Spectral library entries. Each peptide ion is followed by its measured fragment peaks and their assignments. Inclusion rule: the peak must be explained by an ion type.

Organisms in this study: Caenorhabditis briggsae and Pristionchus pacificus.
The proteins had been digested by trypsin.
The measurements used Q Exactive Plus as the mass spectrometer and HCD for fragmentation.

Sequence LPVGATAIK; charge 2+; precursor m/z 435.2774
-----
756.462  12 [y8]
659.409  20 [y7]
560.341  24 [y6]
497.271  3 [internal-PVGATA]
378.734  100 [y8^2]
329.181  11 [internal-VGAT]
301.151  3 [internal-GATA]
228.134  8 [internal-VGA]
211.144  14 [b2]
197.129  12 [internal-PV]
183.149  16 [a2]
169.134  16 [internal-PV-CO]
147.113  13 [y1]
130.087  6 [y1-NH3]
129.102  9 [y1-H2O]
129.066  6 [internal-GA]
86.097  74 [imm L/I]
84.081  6 [imm K-NH3]
72.082  22 [imm V]
70.066  37 [imm P]
-----
Chance of being right: 98%

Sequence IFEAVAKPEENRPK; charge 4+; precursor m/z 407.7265
-----
869.449  52 [y7]
684.370  20 [y12^2]
675.361  9 [y12-H2O^2]
619.847  64 [y11^2]
584.328  16 [y10^2]
534.794  21 [y9^2]
499.276  13 [y8^2]
435.228  25 [y7^2]
348.155  6 [internal-FEA]
277.119  33 [internal-FE]
261.160  19 [b2]
249.124  51 [internal-FE-CO]
244.166  9 [y2]
233.165  46 [a2]
200.140  25 [internal-AK]
171.113  6 [internal-AV]
147.113  78 [y1]
143.118  7 [internal-AV-CO]
130.087  16 [y1-NH3]
129.103  81 [y1-H2O]
120.081  100 [imm F]
-----
Chance of being right: 98%